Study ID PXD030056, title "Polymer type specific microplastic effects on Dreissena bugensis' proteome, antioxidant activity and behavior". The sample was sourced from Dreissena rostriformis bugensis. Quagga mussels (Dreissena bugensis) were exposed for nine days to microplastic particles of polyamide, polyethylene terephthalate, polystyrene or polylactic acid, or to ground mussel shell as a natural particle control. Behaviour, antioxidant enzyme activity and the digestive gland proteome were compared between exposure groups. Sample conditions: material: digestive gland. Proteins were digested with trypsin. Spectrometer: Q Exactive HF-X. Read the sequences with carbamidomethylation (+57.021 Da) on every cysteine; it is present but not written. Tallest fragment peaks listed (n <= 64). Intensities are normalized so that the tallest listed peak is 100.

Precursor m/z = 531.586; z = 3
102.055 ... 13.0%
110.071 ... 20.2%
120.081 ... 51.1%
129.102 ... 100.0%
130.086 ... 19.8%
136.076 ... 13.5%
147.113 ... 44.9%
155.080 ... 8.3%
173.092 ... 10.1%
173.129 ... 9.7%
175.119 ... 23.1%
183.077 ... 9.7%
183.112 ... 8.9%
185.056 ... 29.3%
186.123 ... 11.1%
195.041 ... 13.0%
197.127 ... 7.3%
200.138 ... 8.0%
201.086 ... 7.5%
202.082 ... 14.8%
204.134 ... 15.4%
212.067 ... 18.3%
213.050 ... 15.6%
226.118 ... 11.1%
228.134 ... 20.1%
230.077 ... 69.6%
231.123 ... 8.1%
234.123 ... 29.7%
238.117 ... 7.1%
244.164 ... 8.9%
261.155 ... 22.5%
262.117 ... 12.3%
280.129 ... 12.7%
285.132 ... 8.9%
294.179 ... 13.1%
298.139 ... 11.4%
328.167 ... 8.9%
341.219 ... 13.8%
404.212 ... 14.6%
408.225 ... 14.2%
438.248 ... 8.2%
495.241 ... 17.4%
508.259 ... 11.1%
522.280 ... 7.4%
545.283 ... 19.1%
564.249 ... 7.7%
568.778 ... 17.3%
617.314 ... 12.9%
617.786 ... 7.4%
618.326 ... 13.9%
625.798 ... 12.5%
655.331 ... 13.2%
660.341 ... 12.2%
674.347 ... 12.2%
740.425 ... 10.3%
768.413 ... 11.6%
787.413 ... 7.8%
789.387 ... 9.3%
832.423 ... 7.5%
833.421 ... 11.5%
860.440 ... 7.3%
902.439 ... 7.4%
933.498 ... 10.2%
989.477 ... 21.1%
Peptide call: DNINFSDNKHFNK 0.99
Modified residues: none | Chemical formula: C69H101N21O23 | Intensity explained: 48% | Backbone bonds with an ion: 10 of 12 | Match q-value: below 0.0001 | Protein match: Ubiquitin carboxyl-terminal hydrolase (DPMN_104498, A0A9D4HD88)
Marked peaks:
129.102 y1-H2O
230.077 b2
120.081 Imm-F
147.113 y1
261.155 y2
989.477 y8
110.071 Imm-H
130.086 y1-NH3
545.283 y4
212.067 b2-H2O
495.241 y8++
568.778 y9++
213.050 b2-NH3
202.082 a2
408.225 y3
625.798 y10++
787.413 y6
902.439 y7